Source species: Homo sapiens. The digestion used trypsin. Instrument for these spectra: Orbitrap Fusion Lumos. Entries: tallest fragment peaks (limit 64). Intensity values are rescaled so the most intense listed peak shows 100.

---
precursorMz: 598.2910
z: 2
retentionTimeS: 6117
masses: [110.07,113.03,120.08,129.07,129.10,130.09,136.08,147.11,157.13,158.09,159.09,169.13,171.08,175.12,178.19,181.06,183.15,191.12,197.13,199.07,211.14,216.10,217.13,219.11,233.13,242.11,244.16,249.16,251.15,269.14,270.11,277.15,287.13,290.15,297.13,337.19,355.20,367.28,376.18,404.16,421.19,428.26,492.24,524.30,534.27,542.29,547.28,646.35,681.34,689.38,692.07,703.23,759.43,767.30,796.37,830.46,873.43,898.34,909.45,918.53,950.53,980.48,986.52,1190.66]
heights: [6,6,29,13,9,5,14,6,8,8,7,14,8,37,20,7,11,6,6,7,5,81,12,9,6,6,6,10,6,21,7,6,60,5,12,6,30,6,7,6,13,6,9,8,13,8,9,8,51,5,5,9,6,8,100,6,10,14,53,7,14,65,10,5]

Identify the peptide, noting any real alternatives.
TNAIDFLMDR (99%)

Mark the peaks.
y1: 175.12
y2: 290.15
y3: 421.19
y4: 534.27
y5: 681.34
y6: 796.37
y7: 909.45
y8: 980.48
b2: 216.10
b3: 287.13
y1-NH3: 158.09
y3-NH3: 404.16
b2-NH3: 199.07
b3-NH3: 270.11
internal IDF: 376.18
immonium F: 120.08